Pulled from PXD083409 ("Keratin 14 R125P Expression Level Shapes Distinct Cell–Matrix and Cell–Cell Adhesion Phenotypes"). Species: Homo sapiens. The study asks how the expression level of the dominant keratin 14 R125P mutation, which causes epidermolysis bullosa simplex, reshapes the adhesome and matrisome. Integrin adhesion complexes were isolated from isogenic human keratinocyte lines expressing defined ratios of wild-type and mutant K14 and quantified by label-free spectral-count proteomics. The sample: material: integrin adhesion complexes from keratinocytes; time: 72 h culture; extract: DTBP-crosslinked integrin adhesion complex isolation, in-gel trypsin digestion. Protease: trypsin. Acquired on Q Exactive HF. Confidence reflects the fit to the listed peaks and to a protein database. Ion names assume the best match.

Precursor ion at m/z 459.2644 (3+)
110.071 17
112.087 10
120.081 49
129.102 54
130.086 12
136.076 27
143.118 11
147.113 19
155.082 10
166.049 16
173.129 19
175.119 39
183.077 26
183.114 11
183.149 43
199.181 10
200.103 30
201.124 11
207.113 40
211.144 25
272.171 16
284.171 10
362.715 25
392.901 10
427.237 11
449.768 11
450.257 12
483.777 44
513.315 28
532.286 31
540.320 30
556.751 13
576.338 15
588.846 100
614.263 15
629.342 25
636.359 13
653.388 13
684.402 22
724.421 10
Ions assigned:
175.119: y1
272.171: y2
653.388: y5
724.421: y6
362.715: y6++
427.237: y7++
483.777: y8++
540.320: y9++
588.846: y10++
392.901: y10+++
200.103: b2
636.359: y5-NH3
183.077: b2-NH3
112.087: imm R-NH3
Best hit: AQPLLEAPQRPR - very strong, 99%
Theoretical neutral mass: 1374.7732 Da | Matched intensity: 41% | Residues the ladder does not order: A1-Q2, P8-R10